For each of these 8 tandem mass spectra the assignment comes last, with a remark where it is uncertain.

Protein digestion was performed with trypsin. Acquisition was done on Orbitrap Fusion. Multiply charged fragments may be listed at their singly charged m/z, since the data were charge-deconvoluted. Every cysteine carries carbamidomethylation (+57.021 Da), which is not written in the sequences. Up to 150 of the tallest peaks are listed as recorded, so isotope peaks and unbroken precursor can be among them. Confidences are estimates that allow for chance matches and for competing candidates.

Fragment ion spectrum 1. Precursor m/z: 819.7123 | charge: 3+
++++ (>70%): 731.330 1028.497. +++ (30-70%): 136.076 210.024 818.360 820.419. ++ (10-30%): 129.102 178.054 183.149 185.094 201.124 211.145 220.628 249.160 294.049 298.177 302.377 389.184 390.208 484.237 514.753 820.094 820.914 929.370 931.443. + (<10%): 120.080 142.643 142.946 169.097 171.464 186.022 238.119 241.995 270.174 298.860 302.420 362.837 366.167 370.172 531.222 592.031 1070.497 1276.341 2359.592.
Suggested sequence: YLGYYDGNPASLDPLSPEDSAGR
Confidence: 60%
Ions assigned:
1028.497  y10
731.330  y7
136.076  Imm-Y
298.177  int(PLS)
211.145  int(PL)
183.149  int(PL-CO)
390.208  y4
249.160  a2
484.237  int(PASLD)
931.443  y9
201.124  int(SL)
514.753  y10^2
929.370  b8-NH3
169.097  int(PA)
366.167  y7^2
370.172  int(NPAS)

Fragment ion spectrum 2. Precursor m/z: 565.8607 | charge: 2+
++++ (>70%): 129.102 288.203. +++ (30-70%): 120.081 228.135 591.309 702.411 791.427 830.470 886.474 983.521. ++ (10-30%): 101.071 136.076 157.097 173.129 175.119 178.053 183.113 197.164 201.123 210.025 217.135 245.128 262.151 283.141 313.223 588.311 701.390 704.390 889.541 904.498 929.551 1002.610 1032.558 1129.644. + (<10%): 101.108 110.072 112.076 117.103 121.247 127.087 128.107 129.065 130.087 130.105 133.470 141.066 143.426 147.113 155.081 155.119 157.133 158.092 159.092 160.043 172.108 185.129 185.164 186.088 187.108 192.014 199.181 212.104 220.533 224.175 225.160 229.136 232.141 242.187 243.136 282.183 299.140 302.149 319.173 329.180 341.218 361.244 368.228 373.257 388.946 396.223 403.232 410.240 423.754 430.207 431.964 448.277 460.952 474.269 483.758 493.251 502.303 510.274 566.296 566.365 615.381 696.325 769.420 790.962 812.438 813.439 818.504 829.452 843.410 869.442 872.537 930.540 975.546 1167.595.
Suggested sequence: KLASAVLSTLK
Confidence: 90%
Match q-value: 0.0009
Ions assigned:
129.102  y1-H2O
889.541  y9
1002.610  y10
313.223  b3
147.113  y1
130.087  y1-NH3
818.504  y8
448.277  y4
242.187  b2
361.244  y3
225.160  b2-NH3
224.175  b2-H2O
101.108  a1
130.105  y1-H2O+i

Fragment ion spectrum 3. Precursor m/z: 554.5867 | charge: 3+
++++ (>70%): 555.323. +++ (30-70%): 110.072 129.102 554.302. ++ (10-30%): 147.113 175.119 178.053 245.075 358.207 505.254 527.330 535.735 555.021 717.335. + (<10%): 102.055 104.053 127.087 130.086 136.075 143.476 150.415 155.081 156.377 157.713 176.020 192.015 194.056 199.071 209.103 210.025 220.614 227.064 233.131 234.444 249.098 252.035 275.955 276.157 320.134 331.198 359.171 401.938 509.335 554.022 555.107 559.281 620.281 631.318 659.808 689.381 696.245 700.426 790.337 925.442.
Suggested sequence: EDVGQHAAHPDLCGR
Confidence: 99%
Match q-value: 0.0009
Ions assigned:
110.072  Imm-H
717.335  y6
175.119  y1
505.254  y4
245.075  b2
620.281  y5
359.171  y6^2
227.064  b2-H2O
659.808  y12^2
102.055  a1

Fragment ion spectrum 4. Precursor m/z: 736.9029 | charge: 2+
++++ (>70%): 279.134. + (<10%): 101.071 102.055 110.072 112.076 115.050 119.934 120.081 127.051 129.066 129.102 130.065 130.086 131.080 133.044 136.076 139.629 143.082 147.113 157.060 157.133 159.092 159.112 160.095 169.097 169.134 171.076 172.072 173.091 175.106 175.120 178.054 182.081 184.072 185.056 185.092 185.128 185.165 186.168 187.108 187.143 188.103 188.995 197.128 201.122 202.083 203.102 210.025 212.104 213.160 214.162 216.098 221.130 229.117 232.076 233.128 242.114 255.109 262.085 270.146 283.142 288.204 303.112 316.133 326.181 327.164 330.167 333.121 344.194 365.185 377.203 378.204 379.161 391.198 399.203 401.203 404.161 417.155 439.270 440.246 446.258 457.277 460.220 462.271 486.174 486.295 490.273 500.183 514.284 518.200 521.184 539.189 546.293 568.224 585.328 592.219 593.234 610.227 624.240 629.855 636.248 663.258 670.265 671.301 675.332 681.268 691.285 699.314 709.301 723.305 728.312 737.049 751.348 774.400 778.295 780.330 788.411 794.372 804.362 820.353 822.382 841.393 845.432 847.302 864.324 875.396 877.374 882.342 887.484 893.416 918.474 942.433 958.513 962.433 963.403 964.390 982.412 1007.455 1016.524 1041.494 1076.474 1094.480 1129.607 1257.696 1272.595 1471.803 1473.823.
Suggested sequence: NTKIEVLEEELR
Confidence: 90%
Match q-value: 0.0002
Ions assigned:
1129.607  y9
1016.524  y8
216.098  b2
788.411  y6
457.277  b4
288.204  y2
887.484  y7
188.103  a2
675.332  y5
326.181  b3-H2O
344.194  b3
175.120  y1
439.270  b4-H2O
102.055  Imm-E
440.246  b4-NH3
327.164  b3-NH3
546.293  y4
1257.696  y10

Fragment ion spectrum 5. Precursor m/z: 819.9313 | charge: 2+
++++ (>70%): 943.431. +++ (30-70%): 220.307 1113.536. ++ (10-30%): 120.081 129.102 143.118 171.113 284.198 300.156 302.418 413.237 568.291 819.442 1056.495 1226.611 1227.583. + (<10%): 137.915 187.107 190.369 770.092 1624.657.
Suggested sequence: IGLELGLPYDMVYR
Confidence: 90%
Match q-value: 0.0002
Ions assigned:
943.431  y7
1113.536  y9
300.156  int(GLE)
171.113  b2
1226.611  y10
413.237  b4
143.118  a2
568.291  y4
284.198  b3

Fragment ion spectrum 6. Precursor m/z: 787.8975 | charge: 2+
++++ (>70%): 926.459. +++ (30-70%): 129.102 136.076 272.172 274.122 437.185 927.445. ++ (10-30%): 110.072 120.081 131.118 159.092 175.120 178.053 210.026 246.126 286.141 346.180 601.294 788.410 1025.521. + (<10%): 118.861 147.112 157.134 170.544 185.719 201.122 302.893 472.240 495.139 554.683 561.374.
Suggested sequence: LCYIVPLDEAEPR
Confidence: 99%
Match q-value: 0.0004
Ions assigned:
926.459  y8
437.185  b3
274.122  b2
272.172  y2
136.076  Imm-Y
1025.521  y9
175.120  y1
601.294  y5
246.126  a2

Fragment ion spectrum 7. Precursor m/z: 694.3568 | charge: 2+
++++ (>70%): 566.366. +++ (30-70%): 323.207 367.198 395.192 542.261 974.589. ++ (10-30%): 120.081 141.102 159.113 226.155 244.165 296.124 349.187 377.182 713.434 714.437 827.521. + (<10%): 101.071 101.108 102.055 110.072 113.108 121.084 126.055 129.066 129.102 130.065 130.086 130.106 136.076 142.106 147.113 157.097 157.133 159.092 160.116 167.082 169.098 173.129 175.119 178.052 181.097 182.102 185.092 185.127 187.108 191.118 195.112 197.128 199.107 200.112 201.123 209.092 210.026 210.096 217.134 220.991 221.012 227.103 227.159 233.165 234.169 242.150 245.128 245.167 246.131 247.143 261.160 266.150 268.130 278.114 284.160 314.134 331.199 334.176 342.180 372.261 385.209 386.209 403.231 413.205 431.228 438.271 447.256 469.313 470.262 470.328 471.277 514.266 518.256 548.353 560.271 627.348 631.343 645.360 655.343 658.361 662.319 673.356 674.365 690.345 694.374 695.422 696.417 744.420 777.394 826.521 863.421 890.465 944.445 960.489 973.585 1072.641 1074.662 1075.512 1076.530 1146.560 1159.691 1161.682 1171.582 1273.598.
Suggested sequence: AGLADSELLDVER
Confidence: 90%
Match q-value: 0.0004
Ions assigned:
242.150  b3
175.119  y1
960.489  y8
403.231  y3
1146.560  y10
1075.512  y9
744.420  y6
631.343  y5
386.209  y3-NH3
101.071  a2
518.256  y4
102.055  Imm-E
129.066  b2

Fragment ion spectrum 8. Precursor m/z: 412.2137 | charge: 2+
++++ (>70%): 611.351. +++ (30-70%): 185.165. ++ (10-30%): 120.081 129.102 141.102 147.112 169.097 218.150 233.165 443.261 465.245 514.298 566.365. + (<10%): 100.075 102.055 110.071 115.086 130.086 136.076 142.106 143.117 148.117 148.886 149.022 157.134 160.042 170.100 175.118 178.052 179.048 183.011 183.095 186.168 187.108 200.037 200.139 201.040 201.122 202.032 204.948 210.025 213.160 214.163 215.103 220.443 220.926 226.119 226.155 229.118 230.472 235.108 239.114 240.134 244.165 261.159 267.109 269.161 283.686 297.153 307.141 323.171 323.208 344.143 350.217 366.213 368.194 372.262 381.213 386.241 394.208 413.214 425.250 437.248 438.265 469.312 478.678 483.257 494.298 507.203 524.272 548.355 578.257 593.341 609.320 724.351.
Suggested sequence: VDDLYAK
Confidence: 90%
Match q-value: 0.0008
Ions assigned:
129.102  y1-H2O
147.112  y1
218.150  y2
724.351  y6
136.076  Imm-Y
130.086  y1-NH3
609.320  y5
187.108  a2
381.213  y3
201.122  y2-NH3
200.139  y2-H2O
215.103  b2
494.298  y4
148.117  y1+i